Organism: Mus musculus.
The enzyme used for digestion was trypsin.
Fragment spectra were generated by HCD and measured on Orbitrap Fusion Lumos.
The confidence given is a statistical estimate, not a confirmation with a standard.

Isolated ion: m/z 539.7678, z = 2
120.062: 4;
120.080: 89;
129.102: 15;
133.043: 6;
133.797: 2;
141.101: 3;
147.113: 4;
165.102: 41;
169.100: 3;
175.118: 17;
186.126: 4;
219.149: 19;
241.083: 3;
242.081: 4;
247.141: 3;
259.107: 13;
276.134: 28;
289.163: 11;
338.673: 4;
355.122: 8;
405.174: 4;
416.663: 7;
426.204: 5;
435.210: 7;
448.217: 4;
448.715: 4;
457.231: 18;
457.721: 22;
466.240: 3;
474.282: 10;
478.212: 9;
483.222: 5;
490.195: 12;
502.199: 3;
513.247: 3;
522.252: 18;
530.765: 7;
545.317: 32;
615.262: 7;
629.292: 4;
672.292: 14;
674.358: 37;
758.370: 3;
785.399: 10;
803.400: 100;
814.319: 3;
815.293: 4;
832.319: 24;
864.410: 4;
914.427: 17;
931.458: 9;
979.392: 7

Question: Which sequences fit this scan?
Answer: FQEEAK(cam)NR, 0.90

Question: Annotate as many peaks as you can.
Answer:
y1+ 175.118
y2+ 289.163
y3+ 474.282
y4+ 545.317
y5+ 674.358
y6+ 803.400
y7+ 931.458
y7++ 466.240
b2+ 276.134
b3+ 405.174
y6-H2O+ 785.399
y7-NH3+ 914.427
y7-H2O++ 457.231
y7-NH3++ 457.721
b2-NH3+ 259.107
p-H2O++ 530.765
immonium F 120.080

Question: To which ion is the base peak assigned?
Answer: Ion y6+ is the peak at m/z 803.400: the last 6 residues (EEAKNR), charge 1+.

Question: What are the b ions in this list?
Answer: b2 and b3.

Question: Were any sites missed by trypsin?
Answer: No missed sites.

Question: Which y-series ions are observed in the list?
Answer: y1, y2, y3, y4, y5, y6 and y7.